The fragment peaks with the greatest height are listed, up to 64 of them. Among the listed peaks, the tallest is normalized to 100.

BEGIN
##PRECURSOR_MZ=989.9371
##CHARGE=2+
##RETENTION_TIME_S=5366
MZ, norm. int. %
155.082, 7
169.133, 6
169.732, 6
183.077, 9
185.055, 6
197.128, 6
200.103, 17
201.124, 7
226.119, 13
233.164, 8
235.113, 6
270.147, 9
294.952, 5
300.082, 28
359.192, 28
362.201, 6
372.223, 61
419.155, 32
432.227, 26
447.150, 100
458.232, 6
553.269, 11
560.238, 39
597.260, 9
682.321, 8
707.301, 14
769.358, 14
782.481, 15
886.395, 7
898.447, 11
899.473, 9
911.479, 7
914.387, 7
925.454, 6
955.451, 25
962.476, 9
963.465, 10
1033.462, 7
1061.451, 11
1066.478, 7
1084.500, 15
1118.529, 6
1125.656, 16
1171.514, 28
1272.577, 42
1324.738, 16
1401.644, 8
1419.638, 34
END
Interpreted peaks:
185.055 → b2
300.082 → b3
359.192 → y3
419.155 → a4
447.150 → b4
553.269 → y5
560.238 → b5
682.321 → y6
707.301 → b6
769.358 → y7
955.451 → y9
1066.478 → y10-H2O
1084.500 → y10
1171.514 → y11
1272.577 → y12
1401.644 → y13-H2O
1419.638 → y13
Sequence: SN(-17.03)DFLFTSESVSEGHPDK
Est. probability: 75%
Not ruled out: none

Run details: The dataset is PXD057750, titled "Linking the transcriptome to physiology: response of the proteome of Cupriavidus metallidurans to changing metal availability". Species: Cupriavidus metallidurans CH34. The peptides come from proteins digested with trypsin. The mass spectrometer used was Orbitrap Exploris 480, with HCD as the fragmentation method.